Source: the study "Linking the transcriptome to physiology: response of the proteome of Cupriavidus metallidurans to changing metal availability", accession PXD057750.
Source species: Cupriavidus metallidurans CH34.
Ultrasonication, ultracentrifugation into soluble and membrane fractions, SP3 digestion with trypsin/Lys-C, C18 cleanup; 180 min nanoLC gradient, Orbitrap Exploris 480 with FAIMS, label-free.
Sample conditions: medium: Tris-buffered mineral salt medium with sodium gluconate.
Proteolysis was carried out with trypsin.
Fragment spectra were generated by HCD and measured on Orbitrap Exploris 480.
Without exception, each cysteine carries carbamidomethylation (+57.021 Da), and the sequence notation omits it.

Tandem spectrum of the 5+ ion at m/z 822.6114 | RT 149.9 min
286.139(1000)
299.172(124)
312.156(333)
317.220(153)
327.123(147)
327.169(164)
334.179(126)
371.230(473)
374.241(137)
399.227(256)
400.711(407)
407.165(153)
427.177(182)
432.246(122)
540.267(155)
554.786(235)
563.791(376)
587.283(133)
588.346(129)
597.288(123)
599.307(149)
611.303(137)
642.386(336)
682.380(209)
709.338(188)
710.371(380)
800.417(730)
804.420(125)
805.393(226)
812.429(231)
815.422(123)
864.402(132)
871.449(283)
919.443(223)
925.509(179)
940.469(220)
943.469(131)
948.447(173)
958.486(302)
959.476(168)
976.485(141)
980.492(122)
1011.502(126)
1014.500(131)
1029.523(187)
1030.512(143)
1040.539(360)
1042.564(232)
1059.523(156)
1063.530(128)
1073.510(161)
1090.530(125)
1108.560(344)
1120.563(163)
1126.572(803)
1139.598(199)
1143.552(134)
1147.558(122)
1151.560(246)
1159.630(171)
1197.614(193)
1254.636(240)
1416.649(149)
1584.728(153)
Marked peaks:
m/z 374.241: y3 +INK
m/z 588.346: y5 +DV
m/z 800.417: y7 +PD
m/z 400.711: y7^2
m/z 958.486: y9 +GT
m/z 1029.523: y10 +A
m/z 1126.572: y11 +P
m/z 563.791: y11^2
m/z 1197.614: y12 +A
m/z 599.307: y12^2
m/z 815.422: y16^2
m/z 286.139: b3 +VEG
m/z 399.227: b4 +L
m/z 611.303: b6 +PD
m/z 710.371: b7 +V
m/z 1063.530: b20^2
m/z 1147.558: b22^2 +PA
m/z 940.469: y9-H2O
m/z 1011.502: y10-H2O
m/z 1108.560: y11-H2O
m/z 554.786: y11-H2O^2
m/z 371.230: a4
m/z 682.380: a7
m/z 312.156: int PDV
m/z 327.169: int PAGT
m/z 334.179: int YGL
m/z 540.267: int PDDVI
Interpretation: VEGLPDVPTFGEMGLKEPNDPAWYGLVAPAGTPDDVINK
ID confidence: 0.90
Modified residues: none
Chemical formula: C186H282N44O59S
Theoretical neutral mass: 4108.0139 Da
Mass error: +1.6 ppm
Matched intensity: 55%
Bond coverage: 14 of 38
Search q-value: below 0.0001
Protein: Extra-cytoplasmic Solute Receptor protein (bug, Q1LR19)
Species: Cupriavidus metallidurans
Neutral mass: 4108.021 Da